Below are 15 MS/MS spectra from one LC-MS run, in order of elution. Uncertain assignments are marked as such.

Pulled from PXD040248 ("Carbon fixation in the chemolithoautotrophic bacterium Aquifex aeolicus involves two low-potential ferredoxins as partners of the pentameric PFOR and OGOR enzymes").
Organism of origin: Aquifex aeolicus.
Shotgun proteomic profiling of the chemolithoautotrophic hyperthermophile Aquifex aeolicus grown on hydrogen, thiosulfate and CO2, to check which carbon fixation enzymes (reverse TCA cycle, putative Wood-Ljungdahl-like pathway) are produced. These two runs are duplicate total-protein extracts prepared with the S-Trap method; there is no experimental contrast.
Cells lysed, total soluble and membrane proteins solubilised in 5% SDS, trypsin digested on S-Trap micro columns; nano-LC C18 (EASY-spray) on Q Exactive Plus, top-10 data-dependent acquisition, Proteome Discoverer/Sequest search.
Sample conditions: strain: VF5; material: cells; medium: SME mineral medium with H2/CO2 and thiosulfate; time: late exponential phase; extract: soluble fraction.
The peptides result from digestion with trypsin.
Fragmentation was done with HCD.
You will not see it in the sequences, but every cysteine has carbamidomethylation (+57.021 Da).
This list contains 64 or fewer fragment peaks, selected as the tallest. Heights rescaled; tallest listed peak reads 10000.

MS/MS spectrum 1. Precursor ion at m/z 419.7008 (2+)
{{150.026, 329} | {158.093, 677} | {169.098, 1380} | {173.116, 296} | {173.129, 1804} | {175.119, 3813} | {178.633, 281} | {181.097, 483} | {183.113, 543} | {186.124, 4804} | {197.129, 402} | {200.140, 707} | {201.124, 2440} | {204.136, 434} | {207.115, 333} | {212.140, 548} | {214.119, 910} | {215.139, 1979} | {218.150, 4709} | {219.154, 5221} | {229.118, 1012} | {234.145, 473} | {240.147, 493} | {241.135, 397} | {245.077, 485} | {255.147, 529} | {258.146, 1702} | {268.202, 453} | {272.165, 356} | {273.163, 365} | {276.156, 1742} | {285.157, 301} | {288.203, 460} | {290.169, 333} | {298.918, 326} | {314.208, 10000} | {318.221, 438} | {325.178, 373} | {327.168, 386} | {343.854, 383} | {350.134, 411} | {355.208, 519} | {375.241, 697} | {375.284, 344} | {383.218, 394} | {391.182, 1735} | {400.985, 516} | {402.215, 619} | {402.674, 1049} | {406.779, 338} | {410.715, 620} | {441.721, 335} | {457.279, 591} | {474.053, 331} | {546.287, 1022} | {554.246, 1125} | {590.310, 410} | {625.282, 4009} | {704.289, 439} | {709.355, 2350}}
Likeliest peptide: NVAYDEK
Posterior probability: 95%
Formula: C36H55N9O14
Backbone bonds with an ion: 4 of 6
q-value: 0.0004
Fragment assignments:
mz,ion
186.124,a2
625.282,y5
276.156,y2
391.182,y3
258.146,y2-18
554.246,y4
214.119,b2
350.134,int AYD
285.157,b3

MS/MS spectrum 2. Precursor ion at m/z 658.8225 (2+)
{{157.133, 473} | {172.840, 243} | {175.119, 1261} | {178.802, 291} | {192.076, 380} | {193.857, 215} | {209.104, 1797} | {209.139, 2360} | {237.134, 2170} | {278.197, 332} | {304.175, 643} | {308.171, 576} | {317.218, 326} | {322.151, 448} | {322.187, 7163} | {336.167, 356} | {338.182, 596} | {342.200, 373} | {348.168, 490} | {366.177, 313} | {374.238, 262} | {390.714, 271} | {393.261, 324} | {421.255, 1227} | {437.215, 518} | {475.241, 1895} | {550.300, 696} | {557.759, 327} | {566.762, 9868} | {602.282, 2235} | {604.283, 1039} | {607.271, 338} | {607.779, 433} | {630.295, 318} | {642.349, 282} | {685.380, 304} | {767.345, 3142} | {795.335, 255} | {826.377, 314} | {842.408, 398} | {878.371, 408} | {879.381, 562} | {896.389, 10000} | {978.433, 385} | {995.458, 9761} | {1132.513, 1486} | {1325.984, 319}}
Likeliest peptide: IAHVEYEHYR
Posterior probability: 99%
Formula: C60H85N17O17
Backbone bonds with an ion: 9 of 9
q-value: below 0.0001
Fragment assignments:
mz,ion
896.389,y6
566.762,y8^2+
995.458,y7
322.187,b3
767.345,y5
209.139,int HV-28
602.282,y9^2+
237.134,int HV
475.241,y3
209.104,int AH
1132.513,y8
175.119,y1
421.255,b4
604.283,y4
550.300,b5
304.175,b3-18
338.182,y2
308.171,int AHV
437.215,int AHVE
348.168,int HVE-18
157.133,a2
878.371,y6-18
842.408,b7
978.433,y7-17
557.759,y8-18^2+
393.261,a4
366.177,int HVE

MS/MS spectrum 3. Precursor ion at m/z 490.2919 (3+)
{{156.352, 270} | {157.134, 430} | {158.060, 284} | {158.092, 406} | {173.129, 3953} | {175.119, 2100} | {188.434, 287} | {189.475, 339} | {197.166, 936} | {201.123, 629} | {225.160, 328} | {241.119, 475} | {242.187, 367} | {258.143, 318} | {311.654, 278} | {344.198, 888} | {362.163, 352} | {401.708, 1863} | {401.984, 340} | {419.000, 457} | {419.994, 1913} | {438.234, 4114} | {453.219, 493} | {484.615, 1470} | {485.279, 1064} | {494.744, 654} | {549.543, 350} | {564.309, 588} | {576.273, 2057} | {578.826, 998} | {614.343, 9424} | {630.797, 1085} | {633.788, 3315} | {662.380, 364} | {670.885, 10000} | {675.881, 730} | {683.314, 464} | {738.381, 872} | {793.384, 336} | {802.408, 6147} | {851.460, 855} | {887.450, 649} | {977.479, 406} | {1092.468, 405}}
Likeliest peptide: KLALRPEGTAGTVR
Posterior probability: 90%
Formula: C63H113N21O19
Backbone bonds with an ion: 5 of 13
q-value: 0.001
Fragment assignments:
mz,ion
670.885,y13^2+
614.343,y12^2+
173.129,int TV-28
175.119,y1
484.615,prec-17^3+
485.279,y5-18
578.826,y11^2+
887.450,y9
201.123,int TV
158.092,y1-17
242.187,b2
225.160,b2-17
258.143,int GTV

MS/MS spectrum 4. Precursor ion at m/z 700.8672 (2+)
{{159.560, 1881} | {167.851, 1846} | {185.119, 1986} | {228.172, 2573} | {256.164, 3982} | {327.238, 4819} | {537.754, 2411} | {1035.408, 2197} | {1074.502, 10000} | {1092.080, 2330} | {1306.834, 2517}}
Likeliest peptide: VKVPADADEETVK
Posterior probability: 60%
Fragment assignments:
mz,ion
1074.502,y10
327.238,b3
228.172,b2
537.754,y10^2+

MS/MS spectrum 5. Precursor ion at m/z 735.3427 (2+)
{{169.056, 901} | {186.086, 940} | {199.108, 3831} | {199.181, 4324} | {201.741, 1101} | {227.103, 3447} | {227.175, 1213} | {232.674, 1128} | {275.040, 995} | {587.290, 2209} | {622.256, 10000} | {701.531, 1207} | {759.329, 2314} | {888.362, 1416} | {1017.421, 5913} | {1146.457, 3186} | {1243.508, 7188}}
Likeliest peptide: IIPEEEGDNYYK
Posterior probability: 99%
Formula: C66H96N14O24
Backbone bonds with an ion: 5 of 11
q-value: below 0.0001
Fragment assignments:
mz,ion
622.256,y10^2+
1243.508,y10
1017.421,y8
199.181,a2
199.108,int PE-28
227.103,int PE
1146.457,y9
759.329,y6
888.362,y7
227.175,b2

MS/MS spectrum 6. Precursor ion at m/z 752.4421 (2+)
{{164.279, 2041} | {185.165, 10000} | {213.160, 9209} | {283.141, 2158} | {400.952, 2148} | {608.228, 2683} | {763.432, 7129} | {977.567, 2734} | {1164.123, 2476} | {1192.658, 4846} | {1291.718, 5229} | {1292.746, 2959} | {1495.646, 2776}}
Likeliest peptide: VIVTNTLPVYEKK
Posterior probability: 90%
Formula: C70H118N16O20
Backbone bonds with an ion: 4 of 12
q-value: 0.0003
Fragment assignments:
mz,ion
185.165,a2
213.160,b2
763.432,y6
1291.718,y11
1192.658,y10
977.567,y8

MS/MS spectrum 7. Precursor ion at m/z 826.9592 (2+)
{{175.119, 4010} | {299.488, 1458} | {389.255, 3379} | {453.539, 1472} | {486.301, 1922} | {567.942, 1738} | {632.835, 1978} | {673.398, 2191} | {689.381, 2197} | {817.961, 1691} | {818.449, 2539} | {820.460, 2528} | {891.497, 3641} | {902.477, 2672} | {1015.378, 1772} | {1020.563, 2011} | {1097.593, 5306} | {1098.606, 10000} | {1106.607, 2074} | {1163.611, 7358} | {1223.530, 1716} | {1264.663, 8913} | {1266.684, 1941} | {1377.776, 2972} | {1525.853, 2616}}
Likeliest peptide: KFITGSQAFAEAVKR
Posterior probability: 99%
Formula: C75H121N21O21
Backbone bonds with an ion: 8 of 14
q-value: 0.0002
Fragment assignments:
mz,ion
1264.663,y12
1163.611,y11
175.119,y1
891.497,y8
389.255,b3
1377.776,y13
818.449,prec-17^2+
820.460,y7
689.381,y13^2+
673.398,y6
1106.607,y10
632.835,y12^2+
817.961,prec-18^2+

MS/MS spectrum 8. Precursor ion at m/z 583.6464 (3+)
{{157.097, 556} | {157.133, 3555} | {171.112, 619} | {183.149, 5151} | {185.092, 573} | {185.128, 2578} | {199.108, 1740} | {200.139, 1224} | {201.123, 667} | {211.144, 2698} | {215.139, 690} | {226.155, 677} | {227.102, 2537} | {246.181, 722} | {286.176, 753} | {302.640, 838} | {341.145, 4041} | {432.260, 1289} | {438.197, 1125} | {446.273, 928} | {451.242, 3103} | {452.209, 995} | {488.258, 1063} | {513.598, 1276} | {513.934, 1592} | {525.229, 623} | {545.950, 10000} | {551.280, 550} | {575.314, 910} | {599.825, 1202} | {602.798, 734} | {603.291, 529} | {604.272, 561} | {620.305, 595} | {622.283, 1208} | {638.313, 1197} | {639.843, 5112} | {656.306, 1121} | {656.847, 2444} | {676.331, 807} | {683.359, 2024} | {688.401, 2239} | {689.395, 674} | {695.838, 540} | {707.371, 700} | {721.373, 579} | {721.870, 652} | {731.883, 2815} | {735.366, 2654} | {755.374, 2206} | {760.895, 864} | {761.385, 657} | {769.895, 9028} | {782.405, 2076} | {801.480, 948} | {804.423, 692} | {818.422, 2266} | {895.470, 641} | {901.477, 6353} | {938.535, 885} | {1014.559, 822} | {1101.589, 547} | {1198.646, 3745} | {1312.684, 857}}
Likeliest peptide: LPPENPSLPKEDWVK
Posterior probability: 99%
Formula: C81H125N19O24
Backbone bonds with an ion: 12 of 14
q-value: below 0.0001
Fragment assignments:
mz,ion
545.950,y14^3+
769.895,y13^2+
901.477,y7
183.149,a2
341.145,int PEN
1198.646,y10
451.242,y7^2+
211.144,b2
735.366,b7
227.102,int PE
656.847,y11^2+
818.422,y14^2+
755.374,int PKEDWV
199.108,int PE-28
513.934,y13^3+ M+1
432.260,y3
513.598,y13^3+
622.283,int PPENPS
599.825,y10^2+
638.313,int PENPSL
438.197,int PPEN
656.306,int PKEDW
760.895,y13-18^2+
1312.684,y11
1014.559,y8
676.331,y5
246.181,y2
707.371,a7
804.423,y6
226.155,int PK
201.123,int SL
761.385,y13-17^2+
721.870,y12^2+ M+1
525.229,int PENPS
721.373,y12^2+
185.092,int PS
157.097,int PS-28
551.280,b5
1101.589,y9
Looks chimeric with: AITPSPNEHILEGITR/3 at m/z 583.32, with b2 185.128, b3 286.176, y4 446.273, y5 575.314, y6 688.401, y7 801.480, y8 938.535

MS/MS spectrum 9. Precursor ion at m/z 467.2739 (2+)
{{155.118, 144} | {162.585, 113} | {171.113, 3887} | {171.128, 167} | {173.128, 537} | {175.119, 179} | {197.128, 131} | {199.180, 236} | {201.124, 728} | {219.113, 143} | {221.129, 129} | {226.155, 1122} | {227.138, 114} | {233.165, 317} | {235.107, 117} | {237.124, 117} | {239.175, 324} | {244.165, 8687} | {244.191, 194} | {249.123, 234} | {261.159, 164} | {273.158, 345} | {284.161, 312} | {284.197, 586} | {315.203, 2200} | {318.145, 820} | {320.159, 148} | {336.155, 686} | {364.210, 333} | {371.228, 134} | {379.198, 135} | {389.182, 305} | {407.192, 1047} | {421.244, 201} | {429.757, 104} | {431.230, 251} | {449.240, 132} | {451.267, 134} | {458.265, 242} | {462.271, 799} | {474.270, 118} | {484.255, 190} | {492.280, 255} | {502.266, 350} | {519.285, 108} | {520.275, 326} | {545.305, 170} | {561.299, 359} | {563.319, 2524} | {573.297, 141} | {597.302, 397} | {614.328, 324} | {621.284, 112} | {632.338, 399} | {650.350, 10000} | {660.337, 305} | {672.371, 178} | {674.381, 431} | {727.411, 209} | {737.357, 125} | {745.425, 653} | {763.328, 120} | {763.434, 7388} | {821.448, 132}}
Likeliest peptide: GLLSTFAPK
Posterior probability: 99%
Formula: C44H72N10O12
Backbone bonds with an ion: 6 of 8
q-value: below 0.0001
Fragment assignments:
mz,ion
650.350,y6
244.165,y2
763.434,y7
171.113,b2
563.319,y5
315.203,y3
226.155,y2-18
407.192,int STFA
318.145,int STF-18
462.271,y4
201.124,int LS
336.155,int STF
745.425,y7-18
284.197,b3
173.128,int LS-28
632.338,y6-18
273.158,y5-18^2+
458.265,prec-18^2+
249.123,int TF
672.371,b7-18
545.305,y5-18
320.159,int TFA
219.113,int FA
371.228,b4
449.240,int LSTF
221.129,int TF-28
227.138,y2-17
429.757,y8-18^2+

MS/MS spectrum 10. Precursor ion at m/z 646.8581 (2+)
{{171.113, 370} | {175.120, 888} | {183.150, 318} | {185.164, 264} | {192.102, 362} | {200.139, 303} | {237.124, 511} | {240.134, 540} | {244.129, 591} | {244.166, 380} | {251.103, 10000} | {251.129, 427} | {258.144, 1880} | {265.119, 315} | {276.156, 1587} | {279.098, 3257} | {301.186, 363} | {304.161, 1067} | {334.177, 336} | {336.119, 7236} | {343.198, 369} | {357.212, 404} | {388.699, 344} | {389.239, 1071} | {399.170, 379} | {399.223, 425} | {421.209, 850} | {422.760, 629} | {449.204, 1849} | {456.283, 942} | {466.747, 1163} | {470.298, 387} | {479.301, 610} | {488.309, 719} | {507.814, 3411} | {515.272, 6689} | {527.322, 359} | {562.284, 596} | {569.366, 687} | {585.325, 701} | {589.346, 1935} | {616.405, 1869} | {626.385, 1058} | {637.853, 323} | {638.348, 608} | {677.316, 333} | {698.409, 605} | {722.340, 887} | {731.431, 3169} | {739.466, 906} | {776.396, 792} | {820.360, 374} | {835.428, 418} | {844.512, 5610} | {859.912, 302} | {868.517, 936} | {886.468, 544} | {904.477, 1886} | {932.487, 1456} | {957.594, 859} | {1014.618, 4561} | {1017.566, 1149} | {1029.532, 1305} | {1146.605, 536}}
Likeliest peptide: DYGLIDKVIEK
Posterior probability: 99%
Formula: C59H97N13O19
Backbone bonds with an ion: 10 of 10
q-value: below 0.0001
Fragment assignments:
mz,ion
251.103,a2
336.119,b3
844.512,y7
1014.618,y9
507.814,y9^2+
279.098,b2
731.431,y6
589.346,y10^2+
904.477,b8
258.144,y2-18
616.405,y5
449.204,b4
276.156,y2
1017.566,b9
389.239,y3
456.283,int IDKV
957.594,y8
421.209,a4
488.309,y4
422.760,y7^2+
479.301,y8^2+
638.348,prec-17^2+
562.284,b5
244.129,int DK
886.468,b8-18
1146.605,b10
399.223,int GLID
357.212,y6-18^2+
470.298,y4-18
171.113,int GL
343.198,int DKV
334.177,int YGL
677.316,b6
637.853,prec-18^2+

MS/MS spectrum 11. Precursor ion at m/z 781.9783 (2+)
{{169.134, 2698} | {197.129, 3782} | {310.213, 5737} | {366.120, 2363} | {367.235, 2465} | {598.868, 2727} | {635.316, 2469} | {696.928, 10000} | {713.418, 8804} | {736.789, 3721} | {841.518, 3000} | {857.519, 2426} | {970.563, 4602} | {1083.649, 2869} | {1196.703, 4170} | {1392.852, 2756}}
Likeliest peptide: GIPVLLEKPPALTSK
Posterior probability: 90%
Formula: C73H127N17O20
Backbone bonds with an ion: 6 of 14
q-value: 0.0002
Fragment assignments:
mz,ion
696.928,y13^2+
713.418,y7
310.213,int IPV
970.563,y9
197.129,int PV
841.518,y8
1083.649,y10
1392.852,y13
598.868,y11^2+
169.134,int PV-28
367.235,b4

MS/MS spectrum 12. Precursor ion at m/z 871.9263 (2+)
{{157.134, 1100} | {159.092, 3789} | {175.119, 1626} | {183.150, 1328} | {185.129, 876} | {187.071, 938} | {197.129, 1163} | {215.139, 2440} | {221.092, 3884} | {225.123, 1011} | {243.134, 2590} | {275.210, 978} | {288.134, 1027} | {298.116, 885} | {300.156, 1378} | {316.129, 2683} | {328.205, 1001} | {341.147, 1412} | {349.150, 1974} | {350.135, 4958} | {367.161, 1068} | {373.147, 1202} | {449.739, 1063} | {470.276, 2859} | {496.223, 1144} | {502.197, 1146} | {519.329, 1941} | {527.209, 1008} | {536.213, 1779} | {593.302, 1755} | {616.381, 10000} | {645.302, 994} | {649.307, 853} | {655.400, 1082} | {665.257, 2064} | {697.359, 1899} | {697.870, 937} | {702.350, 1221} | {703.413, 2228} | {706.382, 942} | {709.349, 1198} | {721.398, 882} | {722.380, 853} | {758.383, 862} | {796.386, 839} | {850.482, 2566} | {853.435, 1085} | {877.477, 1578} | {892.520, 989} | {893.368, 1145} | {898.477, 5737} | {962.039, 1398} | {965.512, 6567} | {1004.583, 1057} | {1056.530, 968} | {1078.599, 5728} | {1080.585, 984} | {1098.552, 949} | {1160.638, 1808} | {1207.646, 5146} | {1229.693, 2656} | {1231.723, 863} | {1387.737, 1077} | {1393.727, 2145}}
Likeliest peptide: YGEWELDFSPPFKK
Posterior probability: 99%
Formula: C85H115N17O23
Backbone bonds with an ion: 10 of 13
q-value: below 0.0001
Fragment assignments:
mz,ion
616.381,y5
965.512,y8
1078.599,y9
1207.646,y10
350.135,b3
221.092,b2
159.092,Imm-W
470.276,int PPFK
316.129,int EW
243.134,int EL
850.482,y7
215.139,int EL-28
703.413,y6
1393.727,y11
665.257,b5
519.329,y4
697.359,y11^2+
536.213,b4
502.197,int GEWE
893.368,b7
288.134,int EW-28
225.123,int EL-18
275.210,y2
187.071,int GE
298.116,int EW-18

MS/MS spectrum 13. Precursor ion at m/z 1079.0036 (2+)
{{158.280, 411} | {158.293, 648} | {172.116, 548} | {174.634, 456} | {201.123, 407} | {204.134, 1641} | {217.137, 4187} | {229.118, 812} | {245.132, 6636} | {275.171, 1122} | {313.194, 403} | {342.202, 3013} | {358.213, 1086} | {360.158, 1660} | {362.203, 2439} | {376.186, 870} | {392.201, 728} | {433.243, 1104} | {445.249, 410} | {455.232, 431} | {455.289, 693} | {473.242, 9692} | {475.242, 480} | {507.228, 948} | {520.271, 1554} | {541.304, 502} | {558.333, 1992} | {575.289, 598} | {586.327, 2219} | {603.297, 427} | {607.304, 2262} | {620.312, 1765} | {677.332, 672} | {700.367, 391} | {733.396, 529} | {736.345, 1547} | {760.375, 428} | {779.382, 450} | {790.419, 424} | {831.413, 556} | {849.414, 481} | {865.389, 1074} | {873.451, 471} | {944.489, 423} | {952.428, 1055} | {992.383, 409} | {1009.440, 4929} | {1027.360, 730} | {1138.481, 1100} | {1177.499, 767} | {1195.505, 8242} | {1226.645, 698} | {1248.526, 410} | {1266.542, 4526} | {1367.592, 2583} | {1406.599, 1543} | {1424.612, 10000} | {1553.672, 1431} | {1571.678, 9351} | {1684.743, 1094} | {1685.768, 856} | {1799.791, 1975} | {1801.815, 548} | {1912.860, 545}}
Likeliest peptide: MLIDIFGTAGEGSEESSASAGK
Posterior probability: 99%
Formula: C90H145N23O36S
Backbone bonds with an ion: 19 of 21
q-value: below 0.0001
Fragment assignments:
mz,ion
1424.612,y16
473.242,b4
1571.678,y17
1195.505,y13
245.132,b2
1009.440,y11
1266.542,y14
217.137,a2
342.202,int LID
1367.592,y15
362.203,y4
607.304,y7
586.327,b5
558.333,a5
1799.791,y19
204.134,y2
520.271,y6
736.345,y8
1406.599,y16-18
1553.672,y17-18
275.171,y3
433.243,y5
1138.481,y12
358.213,b3
865.389,y9
952.428,y10
376.186,int DIF
229.118,int ID
1177.499,y13-18
455.289,int LIDI
1912.860,y20
733.396,b6
873.451,b8-18
455.232,b4-18
790.419,b7
944.489,b9-18
445.249,a4
1248.526,y14-18
201.123,int ID-28

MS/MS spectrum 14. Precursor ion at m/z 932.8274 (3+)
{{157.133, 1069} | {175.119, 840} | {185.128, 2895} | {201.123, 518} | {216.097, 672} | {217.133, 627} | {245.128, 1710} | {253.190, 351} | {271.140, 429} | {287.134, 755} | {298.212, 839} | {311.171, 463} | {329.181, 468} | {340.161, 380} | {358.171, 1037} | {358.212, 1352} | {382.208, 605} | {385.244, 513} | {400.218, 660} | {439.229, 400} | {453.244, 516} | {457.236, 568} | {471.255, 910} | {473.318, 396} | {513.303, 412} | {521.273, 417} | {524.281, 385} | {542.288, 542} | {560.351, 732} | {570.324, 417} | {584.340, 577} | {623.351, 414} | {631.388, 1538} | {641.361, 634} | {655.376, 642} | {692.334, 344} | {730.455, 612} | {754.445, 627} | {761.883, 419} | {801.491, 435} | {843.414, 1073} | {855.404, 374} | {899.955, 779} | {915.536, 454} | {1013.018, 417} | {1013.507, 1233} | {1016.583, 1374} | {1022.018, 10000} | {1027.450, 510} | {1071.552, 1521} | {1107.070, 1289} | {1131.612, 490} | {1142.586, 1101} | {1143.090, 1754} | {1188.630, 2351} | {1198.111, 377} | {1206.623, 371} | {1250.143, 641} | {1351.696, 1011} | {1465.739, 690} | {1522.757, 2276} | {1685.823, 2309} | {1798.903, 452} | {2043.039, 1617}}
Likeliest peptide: LALSQAAVPFIYGNYGDTNAVASGLKR
Posterior probability: 99%
Formula: C126H198N34O38
Backbone bonds with an ion: 22 of 26
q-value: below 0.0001
Fragment assignments:
mz,ion
1022.018,y19^2+
185.128,b2
1188.630,y12
1685.823,y16
1522.757,y15
1143.090,y22^2+ M+1
245.128,int PF
2043.039,y19
631.388,y6
1071.552,y20^2+
1016.583,y10
358.212,int PFI
1107.070,y21^2+
1013.507,y19-17^2+
1142.586,y22^2+
843.414,y16^2+
157.133,a2
358.171,int SQAA
1351.696,y13
175.119,y1
298.212,b3
899.955,y17^2+
287.134,int SQA
560.351,y5
1465.739,y14
216.097,int SQ
400.218,int ALSQ
655.376,b7
1250.143,y24^2+
217.133,int PF-28
754.445,b8
730.455,y7
584.340,b6
201.123,int LS
385.244,b4
1131.612,y11
329.181,int LSQ
311.171,int LSQ-18
915.536,y9
1798.903,y17
801.491,y8
271.140,int QAA
761.883,y15^2+
521.273,int PFIY
1013.018,y19-18^2+
513.303,b5
473.318,y4
1198.111,y23-17^2+
1206.623,y23^2+
692.334,int PFIYGN

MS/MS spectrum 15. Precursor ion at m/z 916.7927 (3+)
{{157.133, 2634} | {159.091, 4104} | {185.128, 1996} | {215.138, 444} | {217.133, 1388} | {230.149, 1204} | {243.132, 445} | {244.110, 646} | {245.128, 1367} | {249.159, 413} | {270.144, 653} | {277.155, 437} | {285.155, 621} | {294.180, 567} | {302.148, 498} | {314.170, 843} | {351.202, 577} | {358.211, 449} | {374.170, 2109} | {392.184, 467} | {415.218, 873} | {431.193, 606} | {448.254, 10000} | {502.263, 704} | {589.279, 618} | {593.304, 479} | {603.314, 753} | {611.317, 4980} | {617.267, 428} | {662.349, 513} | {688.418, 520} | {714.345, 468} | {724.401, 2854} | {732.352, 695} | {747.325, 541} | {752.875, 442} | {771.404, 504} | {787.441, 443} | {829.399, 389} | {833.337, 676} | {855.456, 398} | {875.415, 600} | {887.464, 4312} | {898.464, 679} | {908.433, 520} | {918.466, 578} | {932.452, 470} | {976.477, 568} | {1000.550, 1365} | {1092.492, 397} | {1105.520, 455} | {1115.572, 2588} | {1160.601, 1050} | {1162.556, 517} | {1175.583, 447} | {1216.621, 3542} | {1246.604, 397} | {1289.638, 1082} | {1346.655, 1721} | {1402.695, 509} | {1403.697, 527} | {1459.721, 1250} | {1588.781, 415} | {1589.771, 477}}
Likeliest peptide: ALETKPFEPFEGWTDLYIYPGFK
Posterior probability: 99%
Formula: C135H186N26O36
Backbone bonds with an ion: 15 of 22
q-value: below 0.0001
Fragment assignments:
mz,ion
448.254,y4
611.317,y5
887.464,y7
159.091,Imm-W
1216.621,y10
724.401,y6
157.133,a2
1115.572,y9
374.170,int PFE
185.128,b2
1346.655,b12
217.133,int PF-28
245.128,int PF
1000.550,y8
1459.721,y12
230.149,int TK
1289.638,b11
1160.601,b10
415.218,b4
314.170,b3
502.263,int KPFE
898.464,b8-18
431.193,int PFEG
351.202,y3
294.180,y2
1403.697,y11 M+1
908.433,y15-17^2+
1402.695,y11
302.148,int PGF
392.184,int DLY
243.132,int LE
215.138,int LE-28
277.155,y2-17
617.267,int PFEGW